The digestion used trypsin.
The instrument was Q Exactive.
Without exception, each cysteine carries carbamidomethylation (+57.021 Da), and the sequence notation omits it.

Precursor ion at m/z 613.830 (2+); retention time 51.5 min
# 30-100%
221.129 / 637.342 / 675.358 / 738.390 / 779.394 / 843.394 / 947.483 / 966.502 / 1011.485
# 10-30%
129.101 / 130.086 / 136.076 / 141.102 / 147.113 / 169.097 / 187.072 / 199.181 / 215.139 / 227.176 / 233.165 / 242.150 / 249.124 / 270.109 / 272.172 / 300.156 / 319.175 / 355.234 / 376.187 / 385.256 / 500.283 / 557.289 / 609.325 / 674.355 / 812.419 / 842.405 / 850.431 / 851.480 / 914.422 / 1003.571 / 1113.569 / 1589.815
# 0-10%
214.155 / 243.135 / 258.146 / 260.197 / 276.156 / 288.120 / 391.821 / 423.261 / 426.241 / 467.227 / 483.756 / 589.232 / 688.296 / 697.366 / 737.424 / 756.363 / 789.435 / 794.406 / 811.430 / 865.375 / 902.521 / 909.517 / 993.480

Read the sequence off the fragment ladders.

The precursor is at m/z 613.830, its charge is 2+, and its neutral mass is 1225.645 Da.

y series | from C-terminus | start H2O + H+ (19.018):
y2 272.172: +253.154 = a gap that could be P + R
y3 385.256: +113.084 = L/I
y4 500.283: +115.027 = D
y5 637.342: +137.059 = H
y6 738.390: +101.048 = T
y7 851.480: +113.090 = L/I
y8 966.502: +115.022 = D
y9 1113.569: +147.067 = F
What remains between the final y ion and the whole peptide (MH+)? 113.08 = L/I

b-ion series, N-terminus onward, starting at 1.007 (a proton):
b ion 376.187: +375.180 = an unresolved gap
b ion 842.405: +466.218 = an unresolved gap
Subtracting water and the last b ion from MH+: 366.24 = an unresolved gap

Sequence with mass gaps: LFDLTHDL[253.154]. Mass does not tell L from I, so L stands for either.

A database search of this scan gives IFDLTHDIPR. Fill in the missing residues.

253.154 Da is PR, whose residues add up to 253.154.
Calculated mass 1225.646 Da; observed 1225.645 Da.

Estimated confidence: almost certain, 99%
Annotated peaks:
mz,ion
272.172,y2
385.256,y3
500.283,y4
637.342,y5
319.175,y5++
738.390,y6
851.480,y7
426.241,y7++
966.502,y8
483.756,y8++
1113.569,y9
557.289,y9++
376.187,b3
842.405,b7
233.165,a2
467.227,DLTH internal
Likely interfering peptide: ILQLGETAPASM(+15.99)GEYLK/3 at m/z 612.99, with y1 147.113, b2 227.176, y2 260.197, b3 355.234, y3 423.261, y5 609.325, y6 756.363, y7 843.394, y9 1011.485